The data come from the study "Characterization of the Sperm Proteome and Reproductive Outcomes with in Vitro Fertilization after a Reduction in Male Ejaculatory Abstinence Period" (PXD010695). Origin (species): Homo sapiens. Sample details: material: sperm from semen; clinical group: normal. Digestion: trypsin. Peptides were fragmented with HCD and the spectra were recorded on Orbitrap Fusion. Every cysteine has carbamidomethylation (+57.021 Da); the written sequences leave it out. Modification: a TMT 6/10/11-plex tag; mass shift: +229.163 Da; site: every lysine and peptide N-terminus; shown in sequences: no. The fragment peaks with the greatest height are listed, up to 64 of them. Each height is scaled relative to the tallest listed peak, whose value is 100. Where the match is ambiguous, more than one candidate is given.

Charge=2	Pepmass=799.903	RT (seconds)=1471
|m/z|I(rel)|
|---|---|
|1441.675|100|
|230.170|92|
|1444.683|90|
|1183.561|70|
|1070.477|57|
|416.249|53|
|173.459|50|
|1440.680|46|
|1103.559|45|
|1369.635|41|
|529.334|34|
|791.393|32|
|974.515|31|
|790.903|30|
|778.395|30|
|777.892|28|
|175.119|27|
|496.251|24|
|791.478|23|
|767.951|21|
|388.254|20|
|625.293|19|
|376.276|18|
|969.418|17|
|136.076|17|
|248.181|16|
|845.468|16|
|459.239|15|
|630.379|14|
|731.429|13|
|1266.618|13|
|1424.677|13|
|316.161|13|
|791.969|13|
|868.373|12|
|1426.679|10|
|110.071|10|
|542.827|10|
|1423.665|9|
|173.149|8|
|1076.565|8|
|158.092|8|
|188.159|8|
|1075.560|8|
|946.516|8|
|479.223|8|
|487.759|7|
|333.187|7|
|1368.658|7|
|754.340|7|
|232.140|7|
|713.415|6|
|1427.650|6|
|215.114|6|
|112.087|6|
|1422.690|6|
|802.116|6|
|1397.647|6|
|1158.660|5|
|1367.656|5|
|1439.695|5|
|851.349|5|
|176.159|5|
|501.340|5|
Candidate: WLTTNEEYTGR
Confidence in the match: confident, 99%
Other candidates: none close
Formula: C68[13C]4H108N17[15N]O23
Monoisotopic mass: 1597.7939 Da
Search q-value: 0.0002
Observed mass: 1597.791 Da
Stretches of unproven order: none
Fragment ions: 112.09 imm. R-NH3 | 136.08 imm. Y | 158.09 y1-NH3 | 175.12 y1 | 215.11 y2-NH3 | 230.17 intact tag | 232.14 y2 | 316.16 y3-NH3 | 333.19 y3 | 388.25 a1 | 416.25 b1 | 479.22 y4-NH3 | 496.25 y4 | 501.34 a2 | 529.33 b2 | 625.29 y5 | 630.38 b3 | 713.42 b4-H2O | 731.43 b4 | 754.34 y6 | 790.90 precursor-H2O^2 | 791.39 precursor-NH3^2 | 845.47 b5 | 851.35 y7-NH3 | 868.37 y7 | 946.52 a6 | 969.42 y8 | 974.52 b6 | 1070.48 y9 | 1075.56 a7 | 1076.57 a7 isotope | 1103.56 b7 | 1183.56 y10 | 1266.62 b8 | 1367.66 b9 | 1368.66 b9 isotope | 1424.68 b10